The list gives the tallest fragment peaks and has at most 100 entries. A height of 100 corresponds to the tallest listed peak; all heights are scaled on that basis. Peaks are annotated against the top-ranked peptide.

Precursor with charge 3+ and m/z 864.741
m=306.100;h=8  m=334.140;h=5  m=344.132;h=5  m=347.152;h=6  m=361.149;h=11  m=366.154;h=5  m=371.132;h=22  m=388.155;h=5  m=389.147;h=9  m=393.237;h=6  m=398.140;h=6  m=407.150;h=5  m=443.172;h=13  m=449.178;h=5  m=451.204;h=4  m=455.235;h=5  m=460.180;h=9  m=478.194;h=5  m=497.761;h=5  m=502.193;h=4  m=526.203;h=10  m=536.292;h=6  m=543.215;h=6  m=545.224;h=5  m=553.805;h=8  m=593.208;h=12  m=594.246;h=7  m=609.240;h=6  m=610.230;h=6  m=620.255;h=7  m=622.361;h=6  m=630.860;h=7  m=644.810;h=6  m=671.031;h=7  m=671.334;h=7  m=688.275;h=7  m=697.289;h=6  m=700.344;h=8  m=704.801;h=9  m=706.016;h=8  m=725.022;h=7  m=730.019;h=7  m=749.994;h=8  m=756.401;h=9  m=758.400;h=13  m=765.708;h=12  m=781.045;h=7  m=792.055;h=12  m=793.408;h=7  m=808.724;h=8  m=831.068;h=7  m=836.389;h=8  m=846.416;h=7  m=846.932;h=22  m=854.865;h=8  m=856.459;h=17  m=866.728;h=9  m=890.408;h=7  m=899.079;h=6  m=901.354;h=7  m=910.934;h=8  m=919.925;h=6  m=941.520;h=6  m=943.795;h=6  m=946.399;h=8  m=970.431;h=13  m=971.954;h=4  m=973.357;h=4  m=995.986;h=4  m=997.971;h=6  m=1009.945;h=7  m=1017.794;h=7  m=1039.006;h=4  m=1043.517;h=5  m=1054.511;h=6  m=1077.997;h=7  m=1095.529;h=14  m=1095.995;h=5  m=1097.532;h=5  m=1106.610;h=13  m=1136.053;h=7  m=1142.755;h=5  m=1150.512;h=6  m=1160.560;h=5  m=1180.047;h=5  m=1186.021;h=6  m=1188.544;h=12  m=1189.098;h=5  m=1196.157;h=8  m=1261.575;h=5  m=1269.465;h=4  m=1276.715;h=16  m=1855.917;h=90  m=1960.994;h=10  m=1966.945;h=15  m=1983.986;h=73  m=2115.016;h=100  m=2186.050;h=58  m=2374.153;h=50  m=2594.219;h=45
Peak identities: 2115.016 (y18+), 1855.917 (y16+), 1983.986 (y17+), 2186.050 (y19+), 2374.153 (y21+), 846.932 (y15++), 856.459 (y8+), 1276.715 (y12+), 1966.945 (y17-NH3+), 1106.610 (y10+), 758.400 (y14-NH3++), 792.055 (y21+++), 389.147 (b4-H2O+), 460.180 (b5-H2O+), 553.805 (y10++), 622.361 (y6+), 609.240 (b6+), 478.194 (b5+)
Shortlist:
1. SMSTAMQYC[+57.0215]QQGLIHPHTGAVFK [90%]
Molecular formula: C112H174N32O33S3 | Share of listed intensity explained: 46% | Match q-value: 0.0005 | Species: Mus musculus | Neutral mass: 2591.201 Da | Order not fixed by the main ion series: S1-M2, S3-T4, C9-Q11, G12-L13, I14-H15, P16-H17, T18-K23

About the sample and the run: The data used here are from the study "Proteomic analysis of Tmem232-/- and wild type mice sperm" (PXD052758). The analysed material came from Mus musculus. Recorded for this sample: material: sperm from caudal epididymis; time: 8 weeks old; multiplexed genotypes: Tmem232 knockout and wild type. The digest was prepared with trypsin. Analysis was carried out on timsTOF Pro. Note that fragments of known charge are reported as if singly charged.